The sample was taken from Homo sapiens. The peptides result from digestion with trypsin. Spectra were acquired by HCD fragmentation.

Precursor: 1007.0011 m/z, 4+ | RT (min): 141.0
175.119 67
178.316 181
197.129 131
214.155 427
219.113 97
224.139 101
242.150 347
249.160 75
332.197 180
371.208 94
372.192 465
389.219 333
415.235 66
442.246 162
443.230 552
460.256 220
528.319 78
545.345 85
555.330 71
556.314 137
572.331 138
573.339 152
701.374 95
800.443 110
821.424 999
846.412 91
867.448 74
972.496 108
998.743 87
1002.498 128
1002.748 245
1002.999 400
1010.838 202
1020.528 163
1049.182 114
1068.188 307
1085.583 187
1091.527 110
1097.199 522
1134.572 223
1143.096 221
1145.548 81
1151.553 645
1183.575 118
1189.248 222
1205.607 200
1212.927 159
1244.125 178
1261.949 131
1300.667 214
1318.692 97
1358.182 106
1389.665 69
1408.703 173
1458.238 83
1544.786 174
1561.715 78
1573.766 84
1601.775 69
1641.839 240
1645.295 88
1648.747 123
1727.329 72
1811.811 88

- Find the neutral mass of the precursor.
  First m/z − 1.00728, then × 4: 4023.975 Da.

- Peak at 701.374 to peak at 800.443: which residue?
  Observed difference: 99.069. Matching residue: valine (V). Residue mass: 99.068.

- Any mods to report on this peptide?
  Yes. To report: deamidation on N9.

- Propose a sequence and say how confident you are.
  1) QLFALYSGN[+0.9840]DVTDISDDRFPKPPEIANGYVEHLFR, probability 90%

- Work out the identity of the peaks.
  y14^2	821.424
y30^3	1151.553
b4-17	443.230
y29^3	1097.199
b3-17	372.192
a2	214.155
parent-17^4 iso1	1002.999
b2	242.150
b3	389.219
y28^3	1068.188
parent-17^4	1002.748
y14	1641.839
y9	1134.572
y31^3	1189.248
y19^2	1143.096
b4	460.256
y22^2	1300.667
y26^3	1010.838
y10	1205.607
y18^2	1085.583
internal LFA	332.197
y21^2	1244.125
y13	1544.786
y24^2	1408.703
y8	1020.528
b4-18	442.246
y32^3	1212.927
b5	573.339
y4	572.331
b5-17	556.314
y33^3	1261.949
b27^3	1002.498
b21-18^2	1183.575
y27^3	1049.182
y6	800.443
y25^3	972.496
y23^2	1358.182
b2-18	224.139
y11	1318.692
internal FA	219.113
y5	701.374
b3-18	371.208
y29^2	1645.295
a5	545.345
y25^2	1458.238
y22^3	867.448
b31^2	1727.329
b5-18	555.330
y28^2	1601.775
y1	175.119

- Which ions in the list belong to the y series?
  y1, y4, y5, y6, y8, y9, y10, y11, y13, y14, y18, y19, y21, y22, y23, y24, y25, y26, y27, y28, y29, y30, y31, y32 and y33.

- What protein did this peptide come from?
  Haptoglobin-related protein (HPR, P00739), residues 16 to 50.

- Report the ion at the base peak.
  That peak, m/z 821.424, is y14^2: the last 14 residues (PPEIANGYVEHLFR), charge 2+.

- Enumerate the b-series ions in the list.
  b2, b3, b4, b5, b27 and b31.